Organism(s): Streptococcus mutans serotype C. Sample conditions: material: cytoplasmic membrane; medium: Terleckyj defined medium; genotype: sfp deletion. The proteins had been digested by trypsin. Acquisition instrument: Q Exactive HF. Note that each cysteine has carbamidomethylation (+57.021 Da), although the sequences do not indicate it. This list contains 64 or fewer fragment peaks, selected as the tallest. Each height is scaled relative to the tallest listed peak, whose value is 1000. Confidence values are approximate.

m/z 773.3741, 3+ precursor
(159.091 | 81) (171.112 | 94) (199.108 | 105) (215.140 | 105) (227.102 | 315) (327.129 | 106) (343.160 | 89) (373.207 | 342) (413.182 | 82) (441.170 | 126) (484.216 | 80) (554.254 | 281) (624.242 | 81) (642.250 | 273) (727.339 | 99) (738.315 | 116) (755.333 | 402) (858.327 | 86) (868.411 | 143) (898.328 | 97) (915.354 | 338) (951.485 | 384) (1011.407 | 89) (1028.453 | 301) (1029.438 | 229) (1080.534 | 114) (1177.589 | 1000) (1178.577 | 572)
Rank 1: AVSGCPNDNLIPEWNDLIYK
P(correct): 90%
Molecular formula: C103H156N26O33S
Theoretical neutral mass: 2317.1049 Da
Precursor mass error: -1.9 ppm
Share of listed intensity explained: 70%
Bonds covered: 6 of 19
Organism: Streptococcus mutans
Measured neutral mass: 2317.100 Da
Order taken from the database: A1-V2, S3-N9, W14-K20
Annotation: [(951.485, "y7"), (1080.534, "y8"), (1177.589, "y9"), (171.112, "b2"), (915.354, "b9"), (1028.453, "b10"), (898.328, "b9-NH3"), (1011.407, "b10-NH3"), (199.108, "int(PE-CO)"), (227.102, "int(PE)"), (327.129, "int(PND)"), (343.160, "int(DNL)"), (413.182, "int(PEW)"), (441.170, "int(PNDN)"), (554.254, "int(PNDNL)"), (642.250, "int(PEWND)"), (755.333, "int(PEWNDL)"), (159.091, "W immonium")]